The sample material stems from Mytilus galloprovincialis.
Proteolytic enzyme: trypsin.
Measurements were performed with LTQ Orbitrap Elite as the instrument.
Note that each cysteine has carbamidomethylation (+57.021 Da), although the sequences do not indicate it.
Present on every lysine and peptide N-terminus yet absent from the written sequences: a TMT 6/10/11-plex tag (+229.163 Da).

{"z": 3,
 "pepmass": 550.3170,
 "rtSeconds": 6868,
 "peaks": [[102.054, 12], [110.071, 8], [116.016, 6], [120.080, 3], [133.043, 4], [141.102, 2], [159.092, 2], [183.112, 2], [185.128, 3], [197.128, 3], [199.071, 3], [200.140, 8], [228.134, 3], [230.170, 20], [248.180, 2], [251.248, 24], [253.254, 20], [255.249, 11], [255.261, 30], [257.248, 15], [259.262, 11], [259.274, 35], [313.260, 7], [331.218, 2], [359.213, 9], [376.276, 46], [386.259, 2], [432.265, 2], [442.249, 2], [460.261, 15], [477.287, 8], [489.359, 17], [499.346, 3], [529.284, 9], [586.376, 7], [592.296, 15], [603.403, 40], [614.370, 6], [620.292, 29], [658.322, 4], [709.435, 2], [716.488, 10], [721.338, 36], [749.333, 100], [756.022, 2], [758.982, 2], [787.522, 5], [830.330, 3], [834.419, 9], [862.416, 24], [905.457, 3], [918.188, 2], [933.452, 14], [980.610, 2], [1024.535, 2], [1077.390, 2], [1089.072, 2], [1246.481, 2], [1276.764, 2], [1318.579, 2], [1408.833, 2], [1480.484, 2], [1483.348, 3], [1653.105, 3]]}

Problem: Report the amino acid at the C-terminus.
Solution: Lysine (K).

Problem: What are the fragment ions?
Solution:
376.276 y1
489.359 y2
603.403 y3
716.488 y4
787.522 y5
359.213 b1
460.261 b2
620.292 b3
749.333 b4
862.416 b5
933.452 b6
586.376 y3-NH3
442.249 b2-H2O
331.218 a1
432.265 a2
592.296 a3
721.338 a4
834.419 a5
905.457 a6
185.128 int IA
200.140 int IN-CO
228.134 int IN
102.054 immonium E
133.043 immonium C(cam)
230.170 cleaved tag

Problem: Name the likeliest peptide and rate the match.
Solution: ETCEIAINIK
Assignment confidence: 99%

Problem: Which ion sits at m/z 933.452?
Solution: m/z 933.452, ion b6, the first 6 residues (ETCEIA), charge 1+.